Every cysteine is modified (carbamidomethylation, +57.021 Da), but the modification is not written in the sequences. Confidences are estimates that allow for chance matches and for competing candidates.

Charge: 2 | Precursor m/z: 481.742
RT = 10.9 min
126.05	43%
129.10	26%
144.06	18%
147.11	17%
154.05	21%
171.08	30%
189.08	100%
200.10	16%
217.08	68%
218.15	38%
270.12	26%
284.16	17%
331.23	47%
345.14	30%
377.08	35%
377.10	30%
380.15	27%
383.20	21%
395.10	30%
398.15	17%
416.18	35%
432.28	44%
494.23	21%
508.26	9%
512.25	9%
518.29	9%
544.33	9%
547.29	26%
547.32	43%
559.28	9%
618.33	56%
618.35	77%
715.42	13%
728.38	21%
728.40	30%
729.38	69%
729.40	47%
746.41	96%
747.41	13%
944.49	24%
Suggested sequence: SEQADTIAK (99%)
Intensity explained: 56%; Bond coverage: 7 of 8; Residues the ladder does not order: S1-E2
What each peak is: 129.10: y1-18, 147.11: y1, 189.08: a2, 217.08: b2, 218.15: y2, 331.23: y3, 345.14: b3, 416.18: b4, 432.28: y4, 547.32: y5, 618.35: y6, 728.40: y7-18, 729.38: y7-17, 746.41: y7, 747.41: y7 M+1

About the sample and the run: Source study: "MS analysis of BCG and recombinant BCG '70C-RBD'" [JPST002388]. The sample: organism: Mycobacterium bovis BCG; medium: Sauton medium; extract: SDS-PAGE gel band, in-gel trypsin digest. Digest: trypsin. Data acquired on TripleTOF 5600.